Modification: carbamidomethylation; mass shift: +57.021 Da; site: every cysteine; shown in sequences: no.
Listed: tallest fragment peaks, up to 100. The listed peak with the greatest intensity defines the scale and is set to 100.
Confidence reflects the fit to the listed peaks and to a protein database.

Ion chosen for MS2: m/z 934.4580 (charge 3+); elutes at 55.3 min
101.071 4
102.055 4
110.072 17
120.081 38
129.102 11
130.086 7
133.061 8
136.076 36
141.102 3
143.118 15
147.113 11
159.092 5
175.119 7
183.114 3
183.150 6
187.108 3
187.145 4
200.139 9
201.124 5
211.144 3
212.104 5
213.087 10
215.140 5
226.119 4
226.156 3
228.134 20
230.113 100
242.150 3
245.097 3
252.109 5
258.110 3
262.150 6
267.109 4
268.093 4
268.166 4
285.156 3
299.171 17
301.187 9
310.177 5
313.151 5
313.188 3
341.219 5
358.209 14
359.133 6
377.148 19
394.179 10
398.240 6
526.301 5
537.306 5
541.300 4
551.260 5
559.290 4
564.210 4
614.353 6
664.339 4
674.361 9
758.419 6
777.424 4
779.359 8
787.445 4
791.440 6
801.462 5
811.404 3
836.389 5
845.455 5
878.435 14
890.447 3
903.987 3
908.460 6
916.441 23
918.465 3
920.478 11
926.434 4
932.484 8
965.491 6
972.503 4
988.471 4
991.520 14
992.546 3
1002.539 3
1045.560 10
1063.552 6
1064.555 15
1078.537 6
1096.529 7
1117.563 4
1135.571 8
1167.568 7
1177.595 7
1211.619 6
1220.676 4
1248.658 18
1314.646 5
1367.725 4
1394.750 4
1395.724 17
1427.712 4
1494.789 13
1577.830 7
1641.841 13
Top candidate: INAVIHEMGVFYSYNEFIHNLYK [0.90]
Modified residues: none | Calculated mass: 2800.3683 Da | Mass error: -5.8 ppm | Share of listed intensity explained: 32% | Backbone bonds with an ion: 16 of 22 | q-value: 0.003 | Organism: Arabidopsis thaliana | Order taken from the database: I1-N2, I5-E7, S13-Y14, E16-F17, N20-L21
Peak assignments: 147.113: y1+ | 310.177: y2+ | 537.306: y4+ | 674.361: y5+ | 787.445: y6+ | 1063.552: y8+ | 1177.595: y9+ | 1427.712: y11+ | 228.134: b2+ | 299.171: b3+ | 398.240: b4+ | 777.424: b7+ | 908.460: b8+ | 965.491: b9+ | 1064.555: b10+ | 1211.619: b11+ | 129.102: y1-H2O+ | 130.086: y1-NH3+ | 1045.560: y8-H2O+ | 890.447: b8-H2O+ | 200.139: a2+ | 285.156: internal NAV | 102.055: immonium E | 110.072: immonium H | 120.081: immonium F | 136.076: immonium Y

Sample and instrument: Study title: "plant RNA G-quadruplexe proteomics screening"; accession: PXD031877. The origin of the sample is Arabidopsis thaliana. Biotin-RNA bound to streptavidin beads, pull-down from 7-day-old seedling lysate, elution by boiling in SDS loading buffer, SDS-PAGE, LC-MS/MS (Q Exactive HF-X), spectral counting. Sample conditions: material: 7-day-old seedling lysate. Digest: trypsin. Acquisition instrument: Q Exactive HF-X.